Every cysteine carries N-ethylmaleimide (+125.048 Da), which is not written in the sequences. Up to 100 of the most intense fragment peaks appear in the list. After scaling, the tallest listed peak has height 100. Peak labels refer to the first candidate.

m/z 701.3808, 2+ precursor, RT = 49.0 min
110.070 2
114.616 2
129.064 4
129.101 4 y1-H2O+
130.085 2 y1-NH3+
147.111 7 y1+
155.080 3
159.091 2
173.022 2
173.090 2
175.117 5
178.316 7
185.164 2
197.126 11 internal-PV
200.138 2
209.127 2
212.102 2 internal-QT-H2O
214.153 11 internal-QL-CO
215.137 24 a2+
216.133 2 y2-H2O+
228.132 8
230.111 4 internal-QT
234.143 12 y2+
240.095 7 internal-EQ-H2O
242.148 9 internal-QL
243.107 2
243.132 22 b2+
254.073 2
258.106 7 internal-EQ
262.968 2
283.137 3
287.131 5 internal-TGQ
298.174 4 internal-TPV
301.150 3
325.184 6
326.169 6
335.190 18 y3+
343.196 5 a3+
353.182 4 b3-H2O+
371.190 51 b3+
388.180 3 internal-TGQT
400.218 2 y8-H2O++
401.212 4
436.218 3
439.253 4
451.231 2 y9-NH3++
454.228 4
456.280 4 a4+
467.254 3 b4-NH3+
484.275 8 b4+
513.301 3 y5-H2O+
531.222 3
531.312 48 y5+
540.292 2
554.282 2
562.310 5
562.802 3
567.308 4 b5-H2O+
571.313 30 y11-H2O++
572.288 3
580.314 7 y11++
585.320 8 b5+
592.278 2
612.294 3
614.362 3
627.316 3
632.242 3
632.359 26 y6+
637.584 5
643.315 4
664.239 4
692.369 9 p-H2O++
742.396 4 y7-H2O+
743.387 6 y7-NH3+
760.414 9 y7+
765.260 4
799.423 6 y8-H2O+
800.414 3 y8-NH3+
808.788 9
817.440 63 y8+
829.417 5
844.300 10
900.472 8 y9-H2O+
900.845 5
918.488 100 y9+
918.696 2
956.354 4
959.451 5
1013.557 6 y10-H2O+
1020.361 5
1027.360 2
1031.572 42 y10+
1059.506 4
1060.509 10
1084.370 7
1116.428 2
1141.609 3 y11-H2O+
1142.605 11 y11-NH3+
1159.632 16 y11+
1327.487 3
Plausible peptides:
  LEQLTGQTPVTSK | confident, 99%
Chemical formula: C60H104N16O22
Matched intensity: 76%
Backbone bonds with an ion: 10 of 12
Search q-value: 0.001
Observed mass: 1400.747 Da
Peptide ends: one end was not made by the enzyme

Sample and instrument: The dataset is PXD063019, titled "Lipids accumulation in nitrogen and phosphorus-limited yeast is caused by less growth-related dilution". Organisms in this study: Yarrowia lipolytica and Rhodotorula toruloides. The sample: strain: IFO0880; material: cells; method: label-free data-dependent acquisition, Orbitrap Fusion Lumos. Protease for the digest: trypsin. Fragmentation by HCD.